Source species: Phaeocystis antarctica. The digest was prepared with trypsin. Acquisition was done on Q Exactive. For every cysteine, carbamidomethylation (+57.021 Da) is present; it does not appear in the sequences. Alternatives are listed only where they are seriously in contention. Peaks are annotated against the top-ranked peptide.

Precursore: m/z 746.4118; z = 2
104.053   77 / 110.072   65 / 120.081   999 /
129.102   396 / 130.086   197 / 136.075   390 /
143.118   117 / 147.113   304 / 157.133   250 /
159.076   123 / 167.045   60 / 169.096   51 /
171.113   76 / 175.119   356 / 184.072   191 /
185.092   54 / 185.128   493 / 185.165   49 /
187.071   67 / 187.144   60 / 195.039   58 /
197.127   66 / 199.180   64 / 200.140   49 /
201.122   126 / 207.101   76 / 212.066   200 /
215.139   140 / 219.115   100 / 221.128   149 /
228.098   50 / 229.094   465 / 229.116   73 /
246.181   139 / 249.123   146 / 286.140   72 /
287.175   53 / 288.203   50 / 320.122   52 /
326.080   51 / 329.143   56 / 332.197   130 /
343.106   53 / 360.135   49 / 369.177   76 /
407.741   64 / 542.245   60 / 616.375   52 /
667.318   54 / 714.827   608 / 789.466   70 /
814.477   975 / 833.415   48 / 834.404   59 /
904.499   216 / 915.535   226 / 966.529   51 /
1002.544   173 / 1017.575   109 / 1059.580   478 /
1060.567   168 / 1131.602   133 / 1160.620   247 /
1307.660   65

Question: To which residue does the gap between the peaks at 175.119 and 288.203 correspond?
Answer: The gap is 113.084, which matches leucine or isoleucine (L/I), residue mass 113.084.

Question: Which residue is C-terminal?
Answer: R, arginine.

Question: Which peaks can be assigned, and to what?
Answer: 175.12 (y(1)); 288.20 (y(2)); 616.38 (y(6)); 814.48 (y(8)); 407.74 (y(8) 2+); 915.54 (y(9)); 1002.54 (y(10)); 1059.58 (y(11)); 1160.62 (y(12)); 185.13 (b(2)); 332.20 (b(3)); 157.13 (a(2)); 143.12 (internal-AV-CO); 159.08 (internal-TG); 171.11 (internal-AV); 221.13 (internal-FT-CO); 249.12 (internal-FT); 286.14 (internal-STP); 120.08 (F immonium)

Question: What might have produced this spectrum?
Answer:
- IAFTGSTPTGTAVLR	0.99
Probable second peptide in the scan: NNMNLDETTLVVK (2+), giving 147.11 (y(1)); 229.09 (b(2)); 246.18 (y(2)); 360.14 (b(3)); 789.47 (y(7)); 904.50 (y(8)); 1017.58 (y(9))